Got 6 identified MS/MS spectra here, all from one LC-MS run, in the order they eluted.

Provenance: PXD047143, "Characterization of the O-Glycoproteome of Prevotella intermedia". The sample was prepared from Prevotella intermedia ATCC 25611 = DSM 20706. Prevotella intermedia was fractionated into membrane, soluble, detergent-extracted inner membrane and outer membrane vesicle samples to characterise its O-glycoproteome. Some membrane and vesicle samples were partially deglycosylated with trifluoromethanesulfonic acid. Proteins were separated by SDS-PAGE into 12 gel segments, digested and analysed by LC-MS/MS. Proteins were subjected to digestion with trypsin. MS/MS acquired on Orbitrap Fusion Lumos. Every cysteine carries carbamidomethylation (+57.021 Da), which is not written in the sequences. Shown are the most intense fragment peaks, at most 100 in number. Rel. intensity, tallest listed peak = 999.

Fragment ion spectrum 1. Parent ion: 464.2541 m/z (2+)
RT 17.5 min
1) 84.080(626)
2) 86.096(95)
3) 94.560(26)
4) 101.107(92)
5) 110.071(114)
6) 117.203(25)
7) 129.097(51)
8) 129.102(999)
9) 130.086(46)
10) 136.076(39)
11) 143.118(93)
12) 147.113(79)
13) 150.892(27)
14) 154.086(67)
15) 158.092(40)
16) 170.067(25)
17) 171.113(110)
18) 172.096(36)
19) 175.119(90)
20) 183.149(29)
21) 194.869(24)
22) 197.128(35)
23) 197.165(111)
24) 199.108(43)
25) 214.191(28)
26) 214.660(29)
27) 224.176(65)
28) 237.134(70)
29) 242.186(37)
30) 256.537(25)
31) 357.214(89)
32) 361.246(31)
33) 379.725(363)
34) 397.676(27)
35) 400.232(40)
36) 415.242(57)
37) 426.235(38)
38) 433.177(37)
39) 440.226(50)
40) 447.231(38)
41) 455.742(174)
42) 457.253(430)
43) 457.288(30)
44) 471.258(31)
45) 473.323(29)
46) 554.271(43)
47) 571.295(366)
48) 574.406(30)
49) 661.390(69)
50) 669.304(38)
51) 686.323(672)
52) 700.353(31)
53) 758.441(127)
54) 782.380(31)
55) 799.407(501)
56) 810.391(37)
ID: KLDNPANR
Match confidence: confident
Lower-ranked matches: none
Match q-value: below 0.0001
Peaks accounted for:
- y1, 175.119
- y4, 457.253
- y5, 571.295
- y6, 686.323
- y7, 799.407
- b2, 242.186
- b3, 357.214
- b4, 471.258
- y1-NH3, 158.092
- y4-NH3, 440.226
- y5-NH3, 554.271
- y7-NH3, 782.380
- b2-H2O, 224.176
- a1, 101.107
- a2, 214.191
- parent-NH3 2+, 455.742
- Imm-K-NH3, 84.080
- Imm-L/I, 86.096

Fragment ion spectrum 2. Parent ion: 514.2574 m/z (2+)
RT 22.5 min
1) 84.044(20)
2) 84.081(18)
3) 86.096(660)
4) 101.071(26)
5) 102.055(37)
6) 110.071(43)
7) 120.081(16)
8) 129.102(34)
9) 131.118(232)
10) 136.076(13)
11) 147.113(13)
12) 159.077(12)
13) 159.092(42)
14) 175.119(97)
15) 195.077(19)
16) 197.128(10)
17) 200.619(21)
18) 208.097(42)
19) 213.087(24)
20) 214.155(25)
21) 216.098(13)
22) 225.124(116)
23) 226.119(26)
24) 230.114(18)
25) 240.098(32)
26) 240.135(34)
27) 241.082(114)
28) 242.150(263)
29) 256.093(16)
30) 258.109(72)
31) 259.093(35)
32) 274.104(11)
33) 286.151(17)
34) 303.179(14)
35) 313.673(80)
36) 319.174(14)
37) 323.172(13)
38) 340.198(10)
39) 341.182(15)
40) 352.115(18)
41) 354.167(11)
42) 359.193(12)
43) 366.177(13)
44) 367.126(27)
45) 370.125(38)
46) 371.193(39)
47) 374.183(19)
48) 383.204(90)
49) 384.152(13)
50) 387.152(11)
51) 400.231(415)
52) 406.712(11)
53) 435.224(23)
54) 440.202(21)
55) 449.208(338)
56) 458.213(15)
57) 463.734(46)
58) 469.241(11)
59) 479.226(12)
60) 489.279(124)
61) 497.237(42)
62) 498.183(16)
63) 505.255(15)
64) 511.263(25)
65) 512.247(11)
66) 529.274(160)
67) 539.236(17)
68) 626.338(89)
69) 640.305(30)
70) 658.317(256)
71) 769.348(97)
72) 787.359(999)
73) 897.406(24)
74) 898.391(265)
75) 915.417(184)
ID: TGGWHGLSGR
Match confidence: confident
Lower-ranked matches: none
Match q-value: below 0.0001
Peaks accounted for:
- y1, 175.119
- y3, 319.174
- y5, 489.279
- y6, 626.338
- y6 2+, 313.673
- y7 2+, 406.712
- y8 2+, 435.224
- y9 2+, 463.734
- b2, 159.077
- b3, 216.098
- b5, 539.236
- parent-H2O 2+, 505.255
- Imm-L/I, 86.096
- Imm-H, 110.071
- Imm-W, 159.092

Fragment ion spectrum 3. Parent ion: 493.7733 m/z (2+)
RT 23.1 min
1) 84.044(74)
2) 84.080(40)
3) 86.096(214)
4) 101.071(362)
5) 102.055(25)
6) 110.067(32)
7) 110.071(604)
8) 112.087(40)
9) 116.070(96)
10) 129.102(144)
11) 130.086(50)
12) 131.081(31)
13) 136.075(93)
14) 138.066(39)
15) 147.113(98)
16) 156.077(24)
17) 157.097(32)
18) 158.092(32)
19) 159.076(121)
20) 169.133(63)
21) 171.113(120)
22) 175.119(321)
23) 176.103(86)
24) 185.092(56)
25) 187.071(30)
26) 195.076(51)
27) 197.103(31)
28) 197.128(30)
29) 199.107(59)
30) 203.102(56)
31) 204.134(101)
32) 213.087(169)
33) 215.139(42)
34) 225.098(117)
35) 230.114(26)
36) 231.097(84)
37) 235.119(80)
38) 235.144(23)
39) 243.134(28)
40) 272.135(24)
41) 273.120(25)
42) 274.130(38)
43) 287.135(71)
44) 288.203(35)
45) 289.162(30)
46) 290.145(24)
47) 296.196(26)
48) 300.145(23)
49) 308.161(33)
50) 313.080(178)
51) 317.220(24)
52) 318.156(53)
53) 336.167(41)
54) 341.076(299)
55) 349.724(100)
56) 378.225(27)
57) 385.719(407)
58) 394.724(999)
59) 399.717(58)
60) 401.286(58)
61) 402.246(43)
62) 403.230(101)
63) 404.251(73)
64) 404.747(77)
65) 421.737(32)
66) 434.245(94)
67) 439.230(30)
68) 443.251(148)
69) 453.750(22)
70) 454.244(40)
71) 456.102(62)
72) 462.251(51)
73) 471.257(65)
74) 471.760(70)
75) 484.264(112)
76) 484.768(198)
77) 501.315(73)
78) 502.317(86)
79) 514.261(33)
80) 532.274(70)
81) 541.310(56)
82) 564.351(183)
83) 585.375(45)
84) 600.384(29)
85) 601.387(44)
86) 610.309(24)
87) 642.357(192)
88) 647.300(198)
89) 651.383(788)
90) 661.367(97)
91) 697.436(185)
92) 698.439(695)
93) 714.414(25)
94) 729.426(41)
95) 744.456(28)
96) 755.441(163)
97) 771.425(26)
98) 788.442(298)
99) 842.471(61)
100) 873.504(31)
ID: TPHSYILR
Match confidence: confident
Lower-ranked matches: none
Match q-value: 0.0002
Peaks accounted for:
- y1, 175.119
- y2, 288.203
- y3, 401.286
- y4, 564.351
- y5, 651.383
- y6, 788.442
- y6 2+, 394.724
- y7 2+, 443.251
- b2, 199.107
- b3, 336.167
- y1-NH3, 158.092
- y6-H2O 2+, 385.719
- y7-H2O 2+, 434.245
- b3-H2O, 318.156
- a2, 171.113
- parent-H2O 2+, 484.768
- int HS-CO, 197.103
- int HS, 225.098
- int PH, 235.119
- Imm-L/I, 86.096
- Imm-H, 110.071
- Imm-R-NH3, 112.087
- Imm-Y, 136.075
Looks chimeric with: TGQPVVINR [z=2] - b2 159.076, b3 287.135, y2 289.162, y3 402.246, y4 501.315, y5 600.384, y6 697.436

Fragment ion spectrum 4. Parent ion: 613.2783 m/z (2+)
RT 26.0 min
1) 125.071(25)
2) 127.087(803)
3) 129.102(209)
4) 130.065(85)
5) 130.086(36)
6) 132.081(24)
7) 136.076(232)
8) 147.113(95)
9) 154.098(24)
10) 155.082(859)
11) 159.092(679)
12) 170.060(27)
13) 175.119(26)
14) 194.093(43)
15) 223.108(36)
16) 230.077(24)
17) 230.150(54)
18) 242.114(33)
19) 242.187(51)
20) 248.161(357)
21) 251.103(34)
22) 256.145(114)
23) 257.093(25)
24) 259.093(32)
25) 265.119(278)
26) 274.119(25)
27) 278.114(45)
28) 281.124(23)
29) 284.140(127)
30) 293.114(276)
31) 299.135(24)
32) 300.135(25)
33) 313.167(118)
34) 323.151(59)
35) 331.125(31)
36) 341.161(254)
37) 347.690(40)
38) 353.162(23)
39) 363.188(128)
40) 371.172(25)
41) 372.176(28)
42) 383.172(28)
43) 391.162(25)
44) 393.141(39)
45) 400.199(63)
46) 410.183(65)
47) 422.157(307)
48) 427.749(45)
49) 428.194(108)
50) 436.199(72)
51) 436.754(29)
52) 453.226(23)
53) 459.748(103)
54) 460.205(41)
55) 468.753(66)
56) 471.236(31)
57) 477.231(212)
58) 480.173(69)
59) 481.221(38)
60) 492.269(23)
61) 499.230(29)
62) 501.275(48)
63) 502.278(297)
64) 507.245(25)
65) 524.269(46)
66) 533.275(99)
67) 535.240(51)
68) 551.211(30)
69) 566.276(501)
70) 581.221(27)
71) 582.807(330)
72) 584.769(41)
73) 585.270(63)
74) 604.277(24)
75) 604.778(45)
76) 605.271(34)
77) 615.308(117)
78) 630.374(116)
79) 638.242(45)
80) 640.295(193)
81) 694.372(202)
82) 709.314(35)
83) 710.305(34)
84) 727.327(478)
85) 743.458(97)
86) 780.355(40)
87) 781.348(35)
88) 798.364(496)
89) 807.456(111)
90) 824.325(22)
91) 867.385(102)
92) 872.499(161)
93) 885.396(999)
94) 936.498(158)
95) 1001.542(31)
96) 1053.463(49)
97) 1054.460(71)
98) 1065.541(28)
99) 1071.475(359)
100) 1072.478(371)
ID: GPWSASYNDTK
Match confidence: confident
Lower-ranked matches: none
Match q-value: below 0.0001
Peaks accounted for:
- y1, 147.113
- y2, 248.161
- y3, 363.188
- y4, 477.231
- y5, 640.295
- y6, 727.327
- y7, 798.364
- y8, 885.396
- y9, 1071.475
- y10 2+, 584.769
- b2, 155.082
- b3, 341.161
- b4, 428.194
- b5, 499.230
- y1-H2O, 129.102
- y1-NH3, 130.086
- y2-H2O, 230.150
- y4-NH3, 460.205
- y6-H2O, 709.314
- y6-NH3, 710.305
- y7-H2O, 780.355
- y8-H2O, 867.385
- y9-H2O, 1053.463
- b3-H2O, 323.151
- b4-H2O, 410.183
- b5-H2O, 481.221
- a2, 127.087
- a3, 313.167
- a4, 400.199
- a5, 471.236
- parent-H2O 2+, 604.277
- int SY-CO, 223.108
- int ND, 230.077
- int SY, 251.103
- int PW-CO, 256.145
- int WS, 274.119
- int YN, 278.114
- int PW, 284.140
- int NDT, 331.125
- int PWS-H2O, 353.162
- int PWS, 371.172
- int YND, 393.141
- int SYND, 480.173
- Imm-Y, 136.076
- Imm-W, 159.092
- y9 isotope, 1072.478

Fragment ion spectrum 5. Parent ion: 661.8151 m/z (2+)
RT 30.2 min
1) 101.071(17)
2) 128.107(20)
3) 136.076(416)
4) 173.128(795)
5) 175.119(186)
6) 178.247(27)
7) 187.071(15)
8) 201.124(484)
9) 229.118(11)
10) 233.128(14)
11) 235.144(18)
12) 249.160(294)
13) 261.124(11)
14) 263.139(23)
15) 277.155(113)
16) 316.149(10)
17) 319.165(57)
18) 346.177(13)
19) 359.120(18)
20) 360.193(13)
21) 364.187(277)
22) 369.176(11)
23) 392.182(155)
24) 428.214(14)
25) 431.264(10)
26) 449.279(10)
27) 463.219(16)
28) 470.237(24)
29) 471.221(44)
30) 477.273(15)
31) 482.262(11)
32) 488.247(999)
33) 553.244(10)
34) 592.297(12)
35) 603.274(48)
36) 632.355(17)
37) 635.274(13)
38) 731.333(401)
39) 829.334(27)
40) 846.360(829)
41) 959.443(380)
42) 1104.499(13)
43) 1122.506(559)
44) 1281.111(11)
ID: TVYLDAGDPTDR
Match confidence: confident
Lower-ranked matches: none
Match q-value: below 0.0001
Peaks accounted for:
- y1, 175.119
- y4, 488.247
- y5, 603.274
- y7, 731.333
- y8, 846.360
- y9, 959.443
- y10, 1122.506
- b2, 201.124
- b3, 364.187
- b4, 477.273
- b5, 592.297
- y4-H2O, 470.237
- y4-NH3, 471.221
- y8-NH3, 829.334
- y10-H2O, 1104.499
- y10-NH3 2+, 553.244
- b3-H2O, 346.177
- a2, 173.128
- a4, 449.279
- int DA, 187.071
- int LD, 229.118
- int VY-CO, 235.144
- int YL-CO, 249.160
- int VY, 263.139
- int YL, 277.155
- int DAGD, 359.120
- int YLD, 392.182
- int YLDA, 463.219
- Imm-Y, 136.076

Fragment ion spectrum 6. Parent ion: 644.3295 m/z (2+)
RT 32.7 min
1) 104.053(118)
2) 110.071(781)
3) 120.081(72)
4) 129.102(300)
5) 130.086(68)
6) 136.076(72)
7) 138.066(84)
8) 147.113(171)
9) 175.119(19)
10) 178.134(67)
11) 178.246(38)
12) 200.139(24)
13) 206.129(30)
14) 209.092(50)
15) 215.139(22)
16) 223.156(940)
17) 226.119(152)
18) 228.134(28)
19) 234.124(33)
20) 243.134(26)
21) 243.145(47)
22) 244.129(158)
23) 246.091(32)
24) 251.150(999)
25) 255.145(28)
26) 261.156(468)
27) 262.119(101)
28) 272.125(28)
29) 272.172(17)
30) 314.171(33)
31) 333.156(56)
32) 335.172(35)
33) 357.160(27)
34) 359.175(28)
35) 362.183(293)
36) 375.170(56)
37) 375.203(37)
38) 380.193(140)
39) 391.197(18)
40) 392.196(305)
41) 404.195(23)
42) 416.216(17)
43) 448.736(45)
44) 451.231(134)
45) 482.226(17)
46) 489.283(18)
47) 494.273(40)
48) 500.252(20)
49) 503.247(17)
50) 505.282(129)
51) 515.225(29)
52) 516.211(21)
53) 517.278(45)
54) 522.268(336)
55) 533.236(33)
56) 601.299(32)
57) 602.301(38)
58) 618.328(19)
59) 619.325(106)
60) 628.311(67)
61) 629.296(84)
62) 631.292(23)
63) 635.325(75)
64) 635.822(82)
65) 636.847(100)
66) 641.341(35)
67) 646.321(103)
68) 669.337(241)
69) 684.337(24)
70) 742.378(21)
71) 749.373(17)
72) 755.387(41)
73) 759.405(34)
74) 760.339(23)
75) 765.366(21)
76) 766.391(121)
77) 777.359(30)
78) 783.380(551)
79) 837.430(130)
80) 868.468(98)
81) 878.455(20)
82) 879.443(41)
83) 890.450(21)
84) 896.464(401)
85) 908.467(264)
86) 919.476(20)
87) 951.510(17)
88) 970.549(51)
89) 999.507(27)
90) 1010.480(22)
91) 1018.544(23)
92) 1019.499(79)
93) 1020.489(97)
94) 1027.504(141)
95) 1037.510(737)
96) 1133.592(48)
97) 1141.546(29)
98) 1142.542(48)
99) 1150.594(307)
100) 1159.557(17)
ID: HLEAAFNLMNK
Match confidence: confident
Lower-ranked matches: none
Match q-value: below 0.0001
Peaks accounted for:
- y1, 147.113
- y2, 261.156
- y3, 392.196
- y4, 505.282
- y5, 619.325
- y6, 766.391
- y7, 837.430
- y8, 908.467
- y9, 1037.510
- y10, 1150.594
- b2, 251.150
- b3, 380.193
- b4, 451.231
- b5, 522.268
- b6, 669.337
- b6 2+, 335.172
- b7, 783.380
- b8, 896.464
- b8 2+, 448.736
- b9, 1027.504
- b10, 1141.546
- y1-H2O, 129.102
- y1-NH3, 130.086
- y2-H2O, 243.145
- y2-NH3, 244.129
- y3-NH3, 375.170
- y5-NH3, 602.301
- y6-NH3, 749.373
- y9-H2O, 1019.499
- y9-NH3, 1020.489
- b3-H2O, 362.183
- b7-H2O, 765.366
- b8-H2O, 878.455
- b8-NH3, 879.443
- b9-NH3, 1010.480
- a2, 223.156
- a5, 494.273
- a6, 641.341
- a7, 755.387
- a8, 868.468
- a9, 999.507
- parent-H2O 2+, 635.325
- parent-NH3 2+, 635.822
- int NL-CO, 200.139
- int LE-CO, 215.139
- int NL, 228.134
- int FN-CO, 234.124
- int LE, 243.134
- int MN, 246.091
- int FN, 262.119
- int EAA, 272.125
- int LEA, 314.171
- int AFN, 333.156
- int NLM, 359.175
- int FNL, 375.203
- int AAFN, 404.195
- Imm-M, 104.053
- Imm-H, 110.071
- Imm-F, 120.081